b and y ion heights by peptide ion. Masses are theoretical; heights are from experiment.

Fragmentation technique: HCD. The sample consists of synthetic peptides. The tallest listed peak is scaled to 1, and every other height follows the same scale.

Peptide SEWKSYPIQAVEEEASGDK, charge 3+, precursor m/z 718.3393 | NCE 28
	147.11/0.13 [y1]
	217.08/0.37 [b2]
	319.16/0.14 [y3]
	403.16/0.06 [b3]
	406.19/0.23 [y4]
	439.71/0.47 [b7(2+)]
	477.23/0.21 [y5]
	496.25/0.07 [b8(2+)]
	560.28/0.25 [b9(2+)]
	595.80/0.29 [b10(2+)]
	606.27/0.21 [y6]
	618.29/0.07 [b5]
	735.32/0.49 [y7]
	781.35/0.43 [b6]
	864.36/1.00 [y8]
	875.93/0.04 [y16(2+)]
	963.43/0.60 [y9]
	968.97/0.08 [y17(2+)]
	991.49/0.30 [b8]
	1034.46/0.78 [y10]
	1119.55/0.06 [b9]
	1162.52/0.27 [y11]
	1190.58/0.10 [b10]
	1289.65/0.05 [b11]

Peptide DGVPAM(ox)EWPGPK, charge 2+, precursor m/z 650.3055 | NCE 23
	272.12/0.06 [b3]
	398.24/0.02 [y4]
	514.75/1.00 [y9(2+)]
	564.28/0.02 [y10(2+)]
	860.40/0.01 [y7]
	931.43/0.01 [y8]
	1028.49/0.18 [y9]

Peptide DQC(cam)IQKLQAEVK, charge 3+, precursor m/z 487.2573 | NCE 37
	147.11/0.81 [y1]
	244.09/0.71 [b2]
	246.18/1.00 [y2]
	375.22/0.15 [y3]
	404.12/0.29 [b3]
	408.25/0.18 [y7(2+)]
	446.26/0.69 [y4]
	472.28/0.06 [y8(2+)]
	517.21/0.03 [b4]
	528.82/0.12 [y9(2+)]
	543.27/0.05 [b9(2+)]
	574.32/0.49 [y5]
	608.84/0.15 [y10(2+)]
	687.40/0.71 [y6]
	815.50/0.46 [y7]
	886.45/0.03 [b7]
	943.56/0.21 [y8]
	1056.64/0.01 [y9]

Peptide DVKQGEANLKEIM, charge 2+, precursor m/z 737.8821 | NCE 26
	150.06/0.13 [y1]
	215.10/0.07 [b2]
	263.14/0.17 [y2]
	343.20/0.10 [b3]
	392.18/0.03 [y3]
	471.26/0.17 [b4]
	520.28/0.17 [y4]
	542.29/0.07 [b10(2+)]
	606.81/1.00 [b11(2+)]
	630.83/0.60 [y11(2+)]
	633.36/0.03 [y5]
	657.32/0.07 [b6]
	663.36/0.80 [b12(2+)]
	680.37/0.37 [y12(2+)]
	728.36/0.07 [b7]
	747.41/0.03 [y6]
	818.44/0.10 [y7]
	842.40/0.07 [b8]
	955.48/0.17 [b9]
	1004.51/0.23 [y9]
	1083.58/0.13 [b10]
	1132.57/0.13 [y10]
	1212.62/0.07 [b11]
	1260.66/0.03 [y11]

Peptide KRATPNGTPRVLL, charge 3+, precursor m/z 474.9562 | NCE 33
	132.10/0.28 [y1]
	229.15/0.03 [b4(2+)]
	245.19/0.03 [y2]
	277.67/0.07 [b5(2+)]
	285.20/0.02 [b2]
	299.21/0.09 [y5(2+)]
	334.70/0.05 [b6(2+)]
	363.21/0.07 [b7(2+)]
	413.73/0.06 [b8(2+)]
	457.29/0.14 [b4]
	483.79/0.03 [y9(2+)]
	500.36/0.02 [y4]
	540.31/0.10 [b10(2+)]
	589.84/0.08 [b11(2+)]
	597.41/1.00 [y5]
	646.38/0.11 [b12(2+)]
	668.38/0.05 [b6]
	698.46/0.06 [y6]
	725.41/0.07 [b7]
	755.48/0.19 [y7]
	826.45/0.02 [b8]
	869.52/0.06 [y8]

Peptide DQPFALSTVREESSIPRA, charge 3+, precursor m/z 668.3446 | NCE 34
	244.09/0.28 [b2]
	341.15/0.01 [b3]
	343.21/0.05 [y3]
	456.29/0.01 [y4]
	522.78/0.02 [y9(2+)]
	543.32/0.02 [y5]
	559.25/0.02 [b5]
	572.31/0.03 [y10(2+)]
	622.83/0.05 [y11(2+)]
	630.36/0.05 [y6]
	666.35/0.29 [y12(2+)]
	722.89/0.29 [y13(2+)]
	758.41/0.55 [y14(2+)]
	759.40/0.09 [y7]
	831.94/0.34 [y15(2+)]
	880.47/1.00 [y16(2+)]
	888.44/0.02 [y8]